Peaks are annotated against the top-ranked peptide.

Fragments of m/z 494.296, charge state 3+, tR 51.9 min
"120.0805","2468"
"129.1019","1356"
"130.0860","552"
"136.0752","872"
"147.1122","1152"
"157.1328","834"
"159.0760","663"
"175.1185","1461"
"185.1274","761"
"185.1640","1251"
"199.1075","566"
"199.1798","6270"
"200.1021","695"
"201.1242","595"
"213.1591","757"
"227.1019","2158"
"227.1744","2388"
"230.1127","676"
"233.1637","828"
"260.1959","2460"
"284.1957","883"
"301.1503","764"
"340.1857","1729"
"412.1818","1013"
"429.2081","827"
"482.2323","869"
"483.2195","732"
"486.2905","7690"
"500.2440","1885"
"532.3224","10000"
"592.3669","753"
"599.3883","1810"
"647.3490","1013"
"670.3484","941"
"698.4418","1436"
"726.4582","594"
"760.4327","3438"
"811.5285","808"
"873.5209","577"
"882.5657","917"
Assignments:
147.1122	y1 +K
260.1959	y2 +L
486.2905	y4 +PE
698.4418	y6 +VI
811.5285	y7 +L
882.5657	y8 +A
159.0760	b2 +TG
230.1127	b3 +A
301.1503	b4 +A
429.2081	b5 +Q
500.2440	b6 +A
670.3484	b8 +VA
129.1019	y1-18
130.0860	y1-17
412.1818	b5-17
482.2323	b6-18
483.2195	b6-17
200.1021	internal-GAA
284.1957	internal-VAL
340.1857	internal-IPE
Candidate: TGAAQAVALVIPELK - 99%
Modifications: none
Molecular formula: C67H117N17O20
Monoisotopic mass: 1479.8661 Da
Explained intensity: 42%
Backbone bonds with an ion: 11 of 14

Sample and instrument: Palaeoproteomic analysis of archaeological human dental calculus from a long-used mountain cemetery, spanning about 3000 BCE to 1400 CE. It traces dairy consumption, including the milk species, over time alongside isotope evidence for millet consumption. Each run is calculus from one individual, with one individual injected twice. Sample details: organism: Homo sapiens; material: dental calculus; extract: EDTA demineralization, FASP tryptic digest. The protein sample was treated with trypsin for digestion. The instrument was Q Exactive HF.